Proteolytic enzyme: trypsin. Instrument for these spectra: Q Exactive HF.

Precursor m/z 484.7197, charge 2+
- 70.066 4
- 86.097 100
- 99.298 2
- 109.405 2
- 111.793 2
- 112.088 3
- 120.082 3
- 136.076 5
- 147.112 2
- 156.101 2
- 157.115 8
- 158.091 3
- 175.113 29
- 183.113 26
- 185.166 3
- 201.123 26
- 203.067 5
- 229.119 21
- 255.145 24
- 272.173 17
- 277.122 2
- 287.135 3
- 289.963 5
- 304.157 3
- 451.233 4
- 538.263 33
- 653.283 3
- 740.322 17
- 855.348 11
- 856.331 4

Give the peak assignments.
86.097 = immonium L/I | 112.088 = immonium R-NH3 | 120.082 = immonium F | 158.091 = y1-NH3 | 201.123 = a2 | 203.067 = internal-DS | 229.119 = b2 | 287.135 = y2-NH3 | 451.233 = y3 | 538.263 = y4 | 653.283 = y5 | 740.322 = y6 | 855.348 = y7

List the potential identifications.
LDSDSFER
How sure: firm, 99%